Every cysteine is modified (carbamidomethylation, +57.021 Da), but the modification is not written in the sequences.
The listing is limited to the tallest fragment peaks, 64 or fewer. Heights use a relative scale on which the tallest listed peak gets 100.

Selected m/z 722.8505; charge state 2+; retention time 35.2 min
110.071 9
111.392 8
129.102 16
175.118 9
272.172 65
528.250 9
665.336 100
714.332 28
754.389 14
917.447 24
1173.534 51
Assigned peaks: 175.118 -> y1; 272.172 -> y2; 528.250 -> b4; 665.336 -> y10^2; 714.332 -> precursor-NH3^2; 754.389 -> y6; 917.447 -> y7; 1173.534 -> b9
Candidate sequences:
- DQQRYPQQEPR 99%
Chemical formula: C60H93N21O21; Matched intensity: 90%; Bond coverage: 5 of 10; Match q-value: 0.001; Source protein: Glutactin (Glt, P33438); Protein positions: 671-681; Neutral mass: 1443.686 Da; Residues whose order the peaks leave open: Q2-R4, P6-E9

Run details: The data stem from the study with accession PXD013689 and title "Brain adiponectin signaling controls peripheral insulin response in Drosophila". The sample material stems from Drosophila melanogaster. Experimental condition: material: whole larvae lysate; extract: anti-Myc immunoprecipitation. The sample was digested using trypsin. MS used: Q Exactive.